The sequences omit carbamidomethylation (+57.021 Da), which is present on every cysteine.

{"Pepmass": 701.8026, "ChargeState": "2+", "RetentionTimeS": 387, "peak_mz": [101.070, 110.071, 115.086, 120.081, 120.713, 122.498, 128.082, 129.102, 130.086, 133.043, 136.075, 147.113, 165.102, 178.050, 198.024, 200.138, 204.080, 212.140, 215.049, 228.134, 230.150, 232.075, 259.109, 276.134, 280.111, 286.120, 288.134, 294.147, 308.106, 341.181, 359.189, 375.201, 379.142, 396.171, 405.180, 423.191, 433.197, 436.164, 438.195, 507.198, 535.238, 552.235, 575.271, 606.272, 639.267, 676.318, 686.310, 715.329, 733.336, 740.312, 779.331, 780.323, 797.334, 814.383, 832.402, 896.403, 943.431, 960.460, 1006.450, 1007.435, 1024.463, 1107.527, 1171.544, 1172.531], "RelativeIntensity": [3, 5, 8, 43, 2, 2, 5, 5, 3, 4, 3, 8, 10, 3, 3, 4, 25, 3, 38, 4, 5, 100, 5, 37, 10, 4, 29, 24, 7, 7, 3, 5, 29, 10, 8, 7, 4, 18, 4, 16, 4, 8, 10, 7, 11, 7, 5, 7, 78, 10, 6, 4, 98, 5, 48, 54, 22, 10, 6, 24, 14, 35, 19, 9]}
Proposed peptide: ACFQVGTSEEM[Oxidation]K, probability 99%
PTMs: oxidation on M11; Chemical formula: C57H91N15O22S2; Calculated mass: 1401.5905 Da; Mass error: +0.1 ppm; Matched intensity: 80%; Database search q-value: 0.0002; Precursor neutral mass: 1401.591 Da; Residues the ladder does not order: A1-C2
What each peak is: imm Q at 101.070, imm F at 120.081, y1-H2O at 129.102, y1-NH3 at 130.086, imm C(cam) at 133.043, y1 at 147.113, int(QV-CO) at 200.138, a2 at 204.080, int(QV) at 228.134, y2-CH4SO at 230.150, b2 at 232.075, int(FQ) at 276.134, int(CF-CO) at 280.111, y2 at 294.147, int(CF) at 308.106, int(FQV) at 375.201, b3 at 379.142, y3-H2O at 405.180, y3 at 423.191, int(CFQ) at 436.164, b4 at 507.198, y4 at 552.235, y5-CH4SO at 575.271, b5 at 606.272, y5 at 639.267, y6-CH4SO at 676.318, y7-CH4SO at 733.336, y6 at 740.312, y7-H2O at 779.331, y7 at 797.334, y8-CH4SO at 832.402, y8 at 896.403, y9-CH4SO at 960.460, y9-H2O at 1006.450, y9-NH3 at 1007.435, y9 at 1024.463, y10-CH4SO at 1107.527, y10 at 1171.544

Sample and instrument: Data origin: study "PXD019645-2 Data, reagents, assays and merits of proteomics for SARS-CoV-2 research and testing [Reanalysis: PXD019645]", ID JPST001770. Proteins were digested with trypsin. The measurements were made on Orbitrap Fusion Lumos.